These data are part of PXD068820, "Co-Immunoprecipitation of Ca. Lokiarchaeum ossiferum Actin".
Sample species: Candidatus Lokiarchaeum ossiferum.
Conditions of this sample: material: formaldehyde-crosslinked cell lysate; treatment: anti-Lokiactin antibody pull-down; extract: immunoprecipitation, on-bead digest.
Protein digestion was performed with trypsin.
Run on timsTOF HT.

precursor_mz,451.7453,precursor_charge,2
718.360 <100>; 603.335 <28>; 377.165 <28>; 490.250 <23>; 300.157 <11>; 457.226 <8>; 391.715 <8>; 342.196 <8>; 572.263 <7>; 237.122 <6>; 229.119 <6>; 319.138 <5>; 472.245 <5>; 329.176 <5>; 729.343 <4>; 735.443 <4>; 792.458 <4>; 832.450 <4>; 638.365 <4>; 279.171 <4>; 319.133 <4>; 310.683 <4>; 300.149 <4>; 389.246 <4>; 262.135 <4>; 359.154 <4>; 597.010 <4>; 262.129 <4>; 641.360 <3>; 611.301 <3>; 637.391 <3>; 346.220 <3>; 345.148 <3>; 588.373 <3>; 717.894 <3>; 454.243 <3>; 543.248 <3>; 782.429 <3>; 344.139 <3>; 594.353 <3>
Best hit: ALDILDDK
Certainty: 0.99
Modifications: none
Calculated monoisotopic mass: 901.4757 Da
Mass error: +0.4 ppm
Intensity explained: 64%
Bonds covered: 5 of 7
Source protein: CpXC domain-containing protein (NEF87_001368, A0ABY6HNJ2)
Measured neutral mass: 901.476 Da
Fragment assignments: 262.135: y2, 377.165: y3, 490.250: y4, 603.335: y5, 718.360: y6, 300.157: b3, 641.360: b6, 359.154: y3-18, 472.245: y4-18, 229.119: internal-LD, 457.226: internal-DILD